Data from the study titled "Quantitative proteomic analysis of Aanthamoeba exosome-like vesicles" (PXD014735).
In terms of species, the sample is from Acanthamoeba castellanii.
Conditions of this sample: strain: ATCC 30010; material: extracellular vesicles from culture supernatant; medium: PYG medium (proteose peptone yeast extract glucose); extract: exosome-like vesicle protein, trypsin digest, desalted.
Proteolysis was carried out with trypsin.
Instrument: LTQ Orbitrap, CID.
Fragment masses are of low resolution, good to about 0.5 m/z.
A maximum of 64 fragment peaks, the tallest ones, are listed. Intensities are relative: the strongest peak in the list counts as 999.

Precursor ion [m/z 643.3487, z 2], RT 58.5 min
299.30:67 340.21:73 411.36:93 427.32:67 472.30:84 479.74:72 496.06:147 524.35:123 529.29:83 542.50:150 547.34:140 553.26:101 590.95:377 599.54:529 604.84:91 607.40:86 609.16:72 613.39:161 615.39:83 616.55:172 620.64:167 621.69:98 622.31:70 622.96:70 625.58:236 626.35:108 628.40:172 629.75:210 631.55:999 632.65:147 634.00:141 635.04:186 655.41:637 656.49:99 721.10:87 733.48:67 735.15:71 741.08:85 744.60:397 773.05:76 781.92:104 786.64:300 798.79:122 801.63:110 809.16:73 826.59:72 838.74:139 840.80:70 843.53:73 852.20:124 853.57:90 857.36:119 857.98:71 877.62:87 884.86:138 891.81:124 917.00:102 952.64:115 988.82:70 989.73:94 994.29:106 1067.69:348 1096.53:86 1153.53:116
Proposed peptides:
1) EIADLLPTVDLS: 99%
Formula: C57H96N12O21
Monoisotopic mass: 1284.6813 Da
Intensity explained: 34%
Bond coverage: 5 of 11
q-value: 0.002
Observed mass: 1284.683 Da
Cleavage: one end was not made by the enzyme
Stretches of unproven order: E1-L5, P7-T8, L11-S12
Matched peaks: y6 (631.55), y7 (744.60), b5 (542.50), b6 (655.41), b8 (853.57), b9 (952.64), b10 (1067.69), y6-H2O (613.39), b4-H2O (411.36), b5-H2O (524.35), y6 iso1 (632.65), b6 iso1 (656.49)